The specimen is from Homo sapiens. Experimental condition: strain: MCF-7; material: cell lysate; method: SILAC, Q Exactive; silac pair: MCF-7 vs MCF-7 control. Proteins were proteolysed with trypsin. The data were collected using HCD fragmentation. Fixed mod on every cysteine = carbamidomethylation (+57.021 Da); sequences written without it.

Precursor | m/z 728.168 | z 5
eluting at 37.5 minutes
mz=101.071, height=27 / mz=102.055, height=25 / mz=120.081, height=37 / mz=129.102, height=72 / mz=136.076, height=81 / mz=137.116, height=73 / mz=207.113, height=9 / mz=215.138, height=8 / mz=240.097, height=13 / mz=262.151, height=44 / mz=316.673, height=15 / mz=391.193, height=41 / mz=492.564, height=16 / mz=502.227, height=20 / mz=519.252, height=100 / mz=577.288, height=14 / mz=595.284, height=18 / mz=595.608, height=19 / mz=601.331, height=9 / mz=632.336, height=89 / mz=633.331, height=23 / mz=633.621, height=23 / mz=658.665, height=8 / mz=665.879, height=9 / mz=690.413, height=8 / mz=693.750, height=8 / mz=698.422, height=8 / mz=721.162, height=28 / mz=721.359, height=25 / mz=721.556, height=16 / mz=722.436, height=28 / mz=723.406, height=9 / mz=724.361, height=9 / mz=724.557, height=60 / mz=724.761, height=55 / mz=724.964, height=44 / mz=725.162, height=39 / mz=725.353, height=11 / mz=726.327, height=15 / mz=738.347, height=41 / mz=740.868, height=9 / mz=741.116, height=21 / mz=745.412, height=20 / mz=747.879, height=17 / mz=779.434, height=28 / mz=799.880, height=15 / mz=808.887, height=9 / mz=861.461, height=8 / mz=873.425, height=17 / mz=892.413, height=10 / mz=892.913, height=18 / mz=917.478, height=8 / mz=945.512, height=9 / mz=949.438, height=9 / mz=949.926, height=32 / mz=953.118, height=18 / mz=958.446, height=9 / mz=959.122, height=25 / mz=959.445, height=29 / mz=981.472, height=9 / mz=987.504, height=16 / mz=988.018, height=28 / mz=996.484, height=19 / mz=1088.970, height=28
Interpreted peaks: y2 +SR at 262.151; y3 +E at 391.193; y4 +Q at 519.252; y5 +L at 632.336; y5++ at 316.673; y10++ at 601.331; y13++ +DIK at 779.434; b16++ at 958.446; y4-NH3 at 502.227; b2-NH3 at 240.097; b13-NH3++ at 799.880; b15-H2O++ at 892.413; b15-NH3++ at 892.913; b16-H2O++ at 949.438; b16-NH3++ at 949.926; b18-NH3++ at 1088.970; a1 at 101.071; parent-H2O^5 at 724.361; parent-NH3^5 at 724.557; imm. E at 102.055; imm. Y at 136.076; parent-NH3^5 M+1 at 724.761; parent-NH3^5 M+2 at 724.964; parent-NH3^5 M+3 at 725.162
First choice: QQEEKIEKMRAEDGENYDIKKQAEILQESR as its M+1 isotope (90%)
Modified residues: none | Elemental formula: C152H251N45O56S | Theoretical neutral mass: 3634.7897 Da | Share of listed intensity explained: 51% | Taxon: Homo sapiens | Measured neutral mass: 3635.804 Da (M+1 peak) | Order not fixed by the main ion series: Q1-N16, D18-K20, K21-I25, S29-R30